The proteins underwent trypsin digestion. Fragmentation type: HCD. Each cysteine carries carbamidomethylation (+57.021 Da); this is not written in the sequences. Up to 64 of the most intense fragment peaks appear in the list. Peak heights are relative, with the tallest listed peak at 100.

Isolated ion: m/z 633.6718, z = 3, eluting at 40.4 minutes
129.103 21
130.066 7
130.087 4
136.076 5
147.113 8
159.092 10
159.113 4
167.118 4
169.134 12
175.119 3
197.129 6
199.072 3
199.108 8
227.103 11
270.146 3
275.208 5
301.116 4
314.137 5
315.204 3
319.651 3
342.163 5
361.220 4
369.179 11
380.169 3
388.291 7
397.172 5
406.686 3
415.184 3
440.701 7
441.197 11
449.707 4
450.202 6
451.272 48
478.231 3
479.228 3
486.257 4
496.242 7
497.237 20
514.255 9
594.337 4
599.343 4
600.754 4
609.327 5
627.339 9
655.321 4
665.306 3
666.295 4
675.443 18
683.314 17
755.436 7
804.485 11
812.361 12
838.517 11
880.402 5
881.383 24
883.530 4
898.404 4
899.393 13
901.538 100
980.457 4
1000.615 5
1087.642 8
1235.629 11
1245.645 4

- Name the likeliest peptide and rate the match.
  PVGDQWQ[Deamidated]SVPESTVLKK - 95%

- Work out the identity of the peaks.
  [(129.103, "y1-H2O"), (130.087, "y1-NH3"), (147.113, "y1"), (159.092, "imm. W"), (169.134, "a2"), (197.129, "b2"), (199.108, "int(PE-CO)"), (227.103, "int(PE)"), (275.208, "y2"), (301.116, "int(GDQ)"), (314.137, "int(PES)"), (369.179, "b4"), (388.291, "y3"), (415.184, "int(PEST)"), (451.272, "y8(2+)"), (479.228, "b5-H2O"), (497.237, "b5"), (514.255, "int(PESTV)"), (627.339, "int(PESTVL)"), (655.321, "a6"), (665.306, "b6-H2O"), (666.295, "b6-NH3"), (675.443, "y6"), (683.314, "b6"), (804.485, "y7"), (812.361, "b7"), (881.383, "b8-H2O"), (883.530, "y8-H2O"), (899.393, "b8"), (901.538, "y8"), (980.457, "b9-H2O"), (1000.615, "y9"), (1087.642, "y10")]